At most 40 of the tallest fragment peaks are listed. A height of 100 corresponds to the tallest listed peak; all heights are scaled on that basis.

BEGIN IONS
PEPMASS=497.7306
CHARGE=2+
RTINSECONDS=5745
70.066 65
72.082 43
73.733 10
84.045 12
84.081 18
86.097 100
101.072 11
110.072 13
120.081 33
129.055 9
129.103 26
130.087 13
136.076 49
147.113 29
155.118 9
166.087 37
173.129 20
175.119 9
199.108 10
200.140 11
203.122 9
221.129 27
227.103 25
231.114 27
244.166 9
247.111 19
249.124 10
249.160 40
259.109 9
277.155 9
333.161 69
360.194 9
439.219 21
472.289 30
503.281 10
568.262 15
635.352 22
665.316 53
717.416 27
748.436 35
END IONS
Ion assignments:
70.066 → P immonium
84.045 → a1
84.081 → K-17 immonium
101.072 → Q immonium
120.081 → F immonium
129.103 → y1-18
130.087 → y1-17
136.076 → Y immonium
147.113 → y1
231.114 → a2
259.109 → b2
333.161 → y5^2
439.219 → y3
568.262 → y4
665.316 → y5
Match: (pyro)-QFAPEYEK, probability 0.99
Elemental formula: C47H63N9O15
Calculated mass: 993.4444 Da
Share of listed intensity explained: 45%
Bonds covered: 5 of 7
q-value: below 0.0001
Protein: Protein disulfide-isomerase A4 (Pdia4, P08003)
Protein positions: 89-96
Protein's organism: Mus musculus

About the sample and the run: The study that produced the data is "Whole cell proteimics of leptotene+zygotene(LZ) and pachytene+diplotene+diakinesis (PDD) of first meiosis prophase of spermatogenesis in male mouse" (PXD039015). Sample source (organism): Mus musculus. Protease for the digest: trypsin. Instrument: Q Exactive Plus; fragmentation: HCD.